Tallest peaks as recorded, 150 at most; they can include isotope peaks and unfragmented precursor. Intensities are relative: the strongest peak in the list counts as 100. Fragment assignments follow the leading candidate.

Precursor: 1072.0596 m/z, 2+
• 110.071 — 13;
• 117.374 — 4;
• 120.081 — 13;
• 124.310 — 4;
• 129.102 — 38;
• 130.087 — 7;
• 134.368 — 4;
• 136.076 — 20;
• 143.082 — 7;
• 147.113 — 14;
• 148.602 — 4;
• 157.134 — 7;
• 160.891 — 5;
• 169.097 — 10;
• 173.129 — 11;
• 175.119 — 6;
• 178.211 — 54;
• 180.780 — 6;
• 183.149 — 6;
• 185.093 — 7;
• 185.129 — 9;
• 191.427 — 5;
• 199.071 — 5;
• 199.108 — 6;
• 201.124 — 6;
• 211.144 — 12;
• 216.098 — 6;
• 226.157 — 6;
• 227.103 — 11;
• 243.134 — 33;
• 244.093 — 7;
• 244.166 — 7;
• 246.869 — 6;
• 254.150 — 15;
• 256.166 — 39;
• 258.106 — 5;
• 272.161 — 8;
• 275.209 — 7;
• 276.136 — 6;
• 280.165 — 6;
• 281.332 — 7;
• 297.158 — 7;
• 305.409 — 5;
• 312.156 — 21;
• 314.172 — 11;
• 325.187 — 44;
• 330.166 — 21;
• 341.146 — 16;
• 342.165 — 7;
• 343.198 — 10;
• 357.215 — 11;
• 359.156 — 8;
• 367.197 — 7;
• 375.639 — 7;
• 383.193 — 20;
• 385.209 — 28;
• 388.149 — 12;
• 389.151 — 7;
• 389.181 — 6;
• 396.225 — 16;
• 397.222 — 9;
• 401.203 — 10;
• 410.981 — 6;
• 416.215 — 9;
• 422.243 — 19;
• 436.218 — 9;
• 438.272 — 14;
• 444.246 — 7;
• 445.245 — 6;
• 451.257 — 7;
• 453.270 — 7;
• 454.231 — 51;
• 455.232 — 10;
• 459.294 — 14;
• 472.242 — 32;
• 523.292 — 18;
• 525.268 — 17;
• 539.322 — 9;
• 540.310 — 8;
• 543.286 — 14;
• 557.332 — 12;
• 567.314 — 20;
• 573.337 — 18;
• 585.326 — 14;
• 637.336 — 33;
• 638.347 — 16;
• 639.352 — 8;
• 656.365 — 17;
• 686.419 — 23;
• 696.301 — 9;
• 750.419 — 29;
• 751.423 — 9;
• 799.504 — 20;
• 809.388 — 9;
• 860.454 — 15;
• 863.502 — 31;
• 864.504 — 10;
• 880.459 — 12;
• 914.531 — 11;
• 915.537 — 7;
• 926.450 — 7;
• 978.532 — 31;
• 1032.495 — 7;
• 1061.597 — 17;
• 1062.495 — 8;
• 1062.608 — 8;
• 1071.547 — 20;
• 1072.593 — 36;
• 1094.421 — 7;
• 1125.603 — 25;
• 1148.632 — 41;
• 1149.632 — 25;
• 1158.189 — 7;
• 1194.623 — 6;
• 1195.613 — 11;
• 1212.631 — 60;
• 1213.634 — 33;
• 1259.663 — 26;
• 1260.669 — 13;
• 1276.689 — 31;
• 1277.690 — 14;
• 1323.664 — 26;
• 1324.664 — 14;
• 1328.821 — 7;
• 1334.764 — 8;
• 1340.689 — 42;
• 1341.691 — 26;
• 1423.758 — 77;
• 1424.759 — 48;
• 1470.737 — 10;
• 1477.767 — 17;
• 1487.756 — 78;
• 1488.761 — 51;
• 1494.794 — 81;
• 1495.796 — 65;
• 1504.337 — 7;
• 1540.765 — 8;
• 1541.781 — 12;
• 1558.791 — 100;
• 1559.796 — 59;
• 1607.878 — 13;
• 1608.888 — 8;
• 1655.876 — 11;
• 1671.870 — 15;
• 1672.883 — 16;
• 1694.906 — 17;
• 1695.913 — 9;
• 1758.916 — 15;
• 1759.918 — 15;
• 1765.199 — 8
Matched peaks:
y1 +K 147.113
y2 +K 275.209
y3 +M(ox) 422.243
y4 +T 523.292
y5 +N 637.336
y6 +L 750.419
y7 +I 863.502
y8 +D 978.532
y9 +F 1125.603
y10 +S 1212.631
y11 +Q 1340.689
y12 +F 1487.756
y13 +A 1558.791
y14 +I 1671.870
y15 +S 1758.916
b2 +AA 143.082
b3 +L 256.166
b4 +E 385.209
b5 +S 472.242
b6 +I 585.326
b7 +A 656.365
y1-H2O 129.102
y1-NH3 130.087
y4-CH4SO 459.294
y5-CH4SO 573.337
y6-CH4SO 686.419
y7-CH4SO 799.504
y8-CH4SO 914.531
y9-CH4SO 1061.597
y10-CH4SO 1148.632
y10-H2O 1194.623
y10-NH3 1195.613
y11-CH4SO 1276.689
y11-NH3 1323.664
y12-CH4SO 1423.758
y12-NH3 1470.737
y13-CH4SO 1494.794
y13-NH3 1541.781
y14-CH4SO 1607.878
y15-CH4SO 1694.906
b4-H2O 367.197
b5-H2O 454.231
b6-H2O 567.314
b7-H2O 638.347
a4 357.215
a5 444.246
a6 557.332
int. AL-CO 157.134
int. SI-CO 173.129
int. AL 185.129
int. SI 201.124
int. QS 216.098
int. LE 243.134
int. SIA-H2O 254.150
int. SIA 272.161
int. FQ 276.136
int. LES-H2O 312.156
int. ALE 314.172
int. LES 330.166
int. ALES 401.203
Imm-F 120.081
b5-H2O M+1 455.232
b7-H2O M+1 639.352
y6 M+1 751.423
y7 M+1 864.504
y8-CH4SO M+1 915.537
y9-CH4SO M+1 1062.608
y10-CH4SO M+1 1149.632
y10 M+1 1213.634
y11-CH4SO M+1 1277.690
y11-NH3 M+1 1324.664
y11 M+1 1341.691
y12-CH4SO M+1 1424.759
y12 M+1 1488.761
y13-CH4SO M+1 1495.796
y13 M+1 1559.796
y14-CH4SO M+1 1608.888
y14 M+1 1672.883
y15-CH4SO M+1 1695.913
y15 M+1 1759.918
Leading candidate: AALESIAFQSFDILNTM(ox)KK
Match confidence: 99%
Close rivals: n/a
Theoretical neutral mass: 2142.1031 Da
Matched intensity: 71%
Bond coverage: 17 of 18
Measured neutral mass: 2142.105 Da
Order taken from the database: none

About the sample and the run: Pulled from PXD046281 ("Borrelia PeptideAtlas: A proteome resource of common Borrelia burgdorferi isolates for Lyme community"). The sample is from Borreliella burgdorferi. Experimental condition: run type: fraction series; strain: B31-5A4; extract: total proteome, high pH reversed-phase fractionation; fraction: fraction 5.